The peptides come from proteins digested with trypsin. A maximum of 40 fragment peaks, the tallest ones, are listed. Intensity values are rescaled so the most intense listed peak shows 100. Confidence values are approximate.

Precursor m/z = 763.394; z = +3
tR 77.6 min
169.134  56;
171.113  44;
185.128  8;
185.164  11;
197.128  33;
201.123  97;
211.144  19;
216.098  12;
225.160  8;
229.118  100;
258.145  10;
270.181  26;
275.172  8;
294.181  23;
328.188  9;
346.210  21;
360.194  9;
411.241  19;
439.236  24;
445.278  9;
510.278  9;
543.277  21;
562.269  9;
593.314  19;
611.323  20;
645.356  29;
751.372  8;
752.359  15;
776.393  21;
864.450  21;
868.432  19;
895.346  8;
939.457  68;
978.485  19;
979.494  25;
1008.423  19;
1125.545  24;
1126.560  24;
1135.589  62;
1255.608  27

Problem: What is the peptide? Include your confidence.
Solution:
#1 DLVNTPPMIATPVYMAEVAQK, 99%

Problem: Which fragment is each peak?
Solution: 169.13 is internal PV-CO, 171.11 is internal VA, 185.13 is internal IA, 197.13 is internal PV, 201.12 is a(2), 216.10 is internal NT, 229.12 is b(2), 258.15 is y(2)-NH3, 275.17 is y(2), 328.19 is b(3), 346.21 is y(3), 360.19 is internal PVY, 439.24 is internal PPMI, 445.28 is y(4), 510.28 is internal PPMIA, 543.28 is b(5), 562.27 is internal PVYMA, 611.32 is internal PPMIAT, 645.36 is y(6), 776.39 is y(7), 864.45 is y(16)-H2O^2, 868.43 is b(8), 939.46 is y(8), 1135.59 is y(10)

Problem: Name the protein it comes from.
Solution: Leucyl aminopeptidase (EC518_05885, A0A438XP27, Helicobacter pylori), residues 179 to 199; the same sequence is also encoded elsewhere (other genes: 1).

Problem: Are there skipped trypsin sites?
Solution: It has none.